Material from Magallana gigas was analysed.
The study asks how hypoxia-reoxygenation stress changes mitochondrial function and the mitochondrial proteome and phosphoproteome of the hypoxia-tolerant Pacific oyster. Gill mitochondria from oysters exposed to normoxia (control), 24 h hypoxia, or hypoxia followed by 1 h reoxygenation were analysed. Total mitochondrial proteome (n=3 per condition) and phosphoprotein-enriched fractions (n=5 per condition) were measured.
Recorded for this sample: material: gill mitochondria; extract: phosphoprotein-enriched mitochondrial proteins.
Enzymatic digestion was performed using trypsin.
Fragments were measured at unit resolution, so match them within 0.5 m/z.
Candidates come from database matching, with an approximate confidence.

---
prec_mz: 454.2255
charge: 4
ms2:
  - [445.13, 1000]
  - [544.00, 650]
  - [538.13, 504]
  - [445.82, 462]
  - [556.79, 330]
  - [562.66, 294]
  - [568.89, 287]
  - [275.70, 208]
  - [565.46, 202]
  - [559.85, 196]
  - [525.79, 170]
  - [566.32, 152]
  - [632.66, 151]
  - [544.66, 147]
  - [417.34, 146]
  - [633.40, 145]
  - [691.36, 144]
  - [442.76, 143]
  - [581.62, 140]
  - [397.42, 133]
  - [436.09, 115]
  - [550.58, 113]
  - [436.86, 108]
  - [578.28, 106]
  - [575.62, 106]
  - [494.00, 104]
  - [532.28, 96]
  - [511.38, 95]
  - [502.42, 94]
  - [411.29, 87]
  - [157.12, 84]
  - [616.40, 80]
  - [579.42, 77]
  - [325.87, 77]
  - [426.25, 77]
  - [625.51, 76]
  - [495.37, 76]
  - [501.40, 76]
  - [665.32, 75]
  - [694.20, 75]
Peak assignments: y4 (550.58), y5 (665.32), y8^2+ (511.38), y9^2+ (568.89), y10^2+ (625.51), y11^2+ (694.20), y12^3+ (501.40), y13^3+ (544.00), b5 (565.46), b7^2+ (397.42), b9^2+ (525.79), b10^2+ (575.62), b14^3+ (556.79), y4-18 (532.28), a2 or b3^2+ (157.12)
Putative peptide: ALKDHLDQEVDHHEK [99%]
Molecular formula: C77H120N24O27
Precursor mass error: -1.4 ppm
Bond coverage: 10 of 14
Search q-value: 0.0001
Stretches of unproven order: A1-L2, Q8-E9, H12-E14